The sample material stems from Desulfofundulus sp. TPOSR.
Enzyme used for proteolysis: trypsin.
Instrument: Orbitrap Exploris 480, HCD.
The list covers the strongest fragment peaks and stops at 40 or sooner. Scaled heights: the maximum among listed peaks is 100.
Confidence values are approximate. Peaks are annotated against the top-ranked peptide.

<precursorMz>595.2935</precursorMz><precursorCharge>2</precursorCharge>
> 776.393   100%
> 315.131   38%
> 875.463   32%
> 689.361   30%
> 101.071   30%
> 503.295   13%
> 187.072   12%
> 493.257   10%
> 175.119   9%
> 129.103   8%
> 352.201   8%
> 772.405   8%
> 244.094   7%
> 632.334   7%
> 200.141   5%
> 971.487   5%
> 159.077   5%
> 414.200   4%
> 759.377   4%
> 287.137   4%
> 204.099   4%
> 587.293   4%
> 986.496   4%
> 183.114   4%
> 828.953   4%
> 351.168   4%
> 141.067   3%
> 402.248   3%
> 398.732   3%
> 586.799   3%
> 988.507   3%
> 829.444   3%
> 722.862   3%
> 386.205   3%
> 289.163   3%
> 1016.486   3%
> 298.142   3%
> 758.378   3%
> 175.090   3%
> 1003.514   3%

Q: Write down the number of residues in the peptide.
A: 11 residues long.

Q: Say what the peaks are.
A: y(7) (776.39) | b(3) (315.13) | y(8) (875.46) | y(6) (689.36) | Imm-Q (101.07) | y(4) (503.30) | b(2) (187.07) | y(9)-H2O++ (493.26) | y(1) (175.12) | internal DQ (244.09) | y(5) (632.33) | a(2) (159.08) | b(4) (414.20) | a(3) (287.14) | y(9)-NH3 (986.50) | y(3) (402.25) | a(4) (386.21) | y(2) (289.16) | y(7)-H2O (758.38) | y(9) (1003.51)

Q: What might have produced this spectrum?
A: ADQVSGETLNR
Confidence: 0.90

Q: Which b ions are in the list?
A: b2, b3 and b4.

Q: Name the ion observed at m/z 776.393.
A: Identity of m/z 776.393: y(7) - the last 7 residues (SGETLNR), charge 1+.